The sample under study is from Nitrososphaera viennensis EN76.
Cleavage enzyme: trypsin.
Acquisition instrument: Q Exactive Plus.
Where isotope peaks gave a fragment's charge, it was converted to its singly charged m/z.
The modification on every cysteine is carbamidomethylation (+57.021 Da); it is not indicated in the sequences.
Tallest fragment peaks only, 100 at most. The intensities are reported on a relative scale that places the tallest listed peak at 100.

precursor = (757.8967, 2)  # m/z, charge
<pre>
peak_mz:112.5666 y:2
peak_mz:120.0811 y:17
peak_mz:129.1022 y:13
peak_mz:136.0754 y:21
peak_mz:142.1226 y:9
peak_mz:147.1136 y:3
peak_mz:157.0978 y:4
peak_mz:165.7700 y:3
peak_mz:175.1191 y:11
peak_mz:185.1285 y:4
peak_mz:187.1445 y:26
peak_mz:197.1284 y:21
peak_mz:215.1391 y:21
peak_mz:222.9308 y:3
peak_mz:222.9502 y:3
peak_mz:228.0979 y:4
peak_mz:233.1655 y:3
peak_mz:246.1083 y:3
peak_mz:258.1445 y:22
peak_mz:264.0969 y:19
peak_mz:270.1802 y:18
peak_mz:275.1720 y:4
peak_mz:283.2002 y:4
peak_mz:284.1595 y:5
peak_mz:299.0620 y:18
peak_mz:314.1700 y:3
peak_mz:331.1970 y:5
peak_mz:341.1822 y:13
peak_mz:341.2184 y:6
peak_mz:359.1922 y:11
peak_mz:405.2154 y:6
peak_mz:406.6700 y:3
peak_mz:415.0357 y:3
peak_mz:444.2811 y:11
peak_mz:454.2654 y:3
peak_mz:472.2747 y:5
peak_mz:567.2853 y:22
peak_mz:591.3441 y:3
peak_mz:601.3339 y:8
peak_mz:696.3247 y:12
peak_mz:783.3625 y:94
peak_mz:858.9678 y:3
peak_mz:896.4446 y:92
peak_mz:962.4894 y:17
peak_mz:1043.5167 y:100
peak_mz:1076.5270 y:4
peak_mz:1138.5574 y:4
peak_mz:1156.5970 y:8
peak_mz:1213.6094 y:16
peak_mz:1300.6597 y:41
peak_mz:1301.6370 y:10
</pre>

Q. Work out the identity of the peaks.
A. 175.1191 = y1 | 567.2853 = y5 | 696.3247 = y6 | 783.3625 = y7 | 896.4446 = y8 | 1043.5167 = y9 | 1156.5970 = y10 | 1213.6094 = y11 | 1300.6597 = y12 | 215.1391 = b2 | 359.1922 = b4 | 472.2747 = b5 | 197.1284 = b2-H2O | 284.1595 = b3-H2O | 341.1822 = b4-H2O | 454.2654 = b5-H2O | 601.3339 = b6-H2O | 187.1445 = a2 | 331.1970 = a4 | 444.2811 = a5 | 228.0979 = int(TSG-H2O) | 246.1083 = int(TSG) | 258.1445 = int(SGL) | 405.2154 = int(SGLF) | 120.0811 = Imm-F

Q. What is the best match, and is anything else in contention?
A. LTSGLFLSEGSFTR
Confidence: near certain, 99%

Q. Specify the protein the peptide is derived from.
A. Glycosyltransferase subfamily 4-like N-terminal domain-containing protein (NVIE_021710, A0A060HSK7), residues 81 to 94.

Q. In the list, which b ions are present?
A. b2, b4 and b5.

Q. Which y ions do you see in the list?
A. y1, y5, y6, y7, y8, y9, y10, y11 and y12.